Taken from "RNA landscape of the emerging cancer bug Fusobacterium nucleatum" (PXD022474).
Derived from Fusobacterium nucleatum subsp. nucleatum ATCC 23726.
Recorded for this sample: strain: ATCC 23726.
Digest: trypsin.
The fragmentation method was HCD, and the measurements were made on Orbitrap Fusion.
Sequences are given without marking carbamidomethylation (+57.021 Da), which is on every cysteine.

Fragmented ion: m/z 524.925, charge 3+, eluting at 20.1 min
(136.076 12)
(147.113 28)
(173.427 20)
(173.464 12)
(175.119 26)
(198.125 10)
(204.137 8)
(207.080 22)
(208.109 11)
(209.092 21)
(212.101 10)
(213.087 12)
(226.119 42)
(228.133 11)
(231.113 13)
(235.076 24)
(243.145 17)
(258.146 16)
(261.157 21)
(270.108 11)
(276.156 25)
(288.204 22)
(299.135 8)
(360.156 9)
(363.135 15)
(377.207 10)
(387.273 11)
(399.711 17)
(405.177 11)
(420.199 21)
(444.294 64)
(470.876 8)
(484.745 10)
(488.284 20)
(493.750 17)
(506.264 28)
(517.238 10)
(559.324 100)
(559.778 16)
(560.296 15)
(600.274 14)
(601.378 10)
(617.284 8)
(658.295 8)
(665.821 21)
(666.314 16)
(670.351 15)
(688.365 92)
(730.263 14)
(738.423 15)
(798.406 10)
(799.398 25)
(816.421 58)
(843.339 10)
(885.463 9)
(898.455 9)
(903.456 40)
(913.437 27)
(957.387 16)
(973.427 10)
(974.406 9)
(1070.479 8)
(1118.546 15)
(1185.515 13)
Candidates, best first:
1. KNPN[Deamidated]GYCHINLNK 99%
Modifications: deamidation on N4
Elemental formula: C67H105N21O21S
Calculated monoisotopic mass: 1571.7515 Da
Matched intensity: 22%
Cleavages seen: 10 of 12
From protein: Multifunctional fusion protein (msrB, D5RDT2)
Precursor neutral mass: 1571.753 Da
Marked peaks:
* 147.113 = y_1
* 261.157 = y_2
* 488.284 = y_4
* 601.378 = y_5
* 738.423 = y_6
* 898.455 = y_7
* 1118.546 = y_9
* 559.778 = y_9^2
* 617.284 = y_10^2
* 665.821 = y_11^2
* 243.145 = b_2
* 600.274 = b_10^2
* 226.119 = b_2-NH3
* 658.295 = b_6-NH3
* 270.108 = internal-PN[Deamidated]G
* 730.263 = internal-PN[Deamidated]GYCH
* 136.076 = immonium Y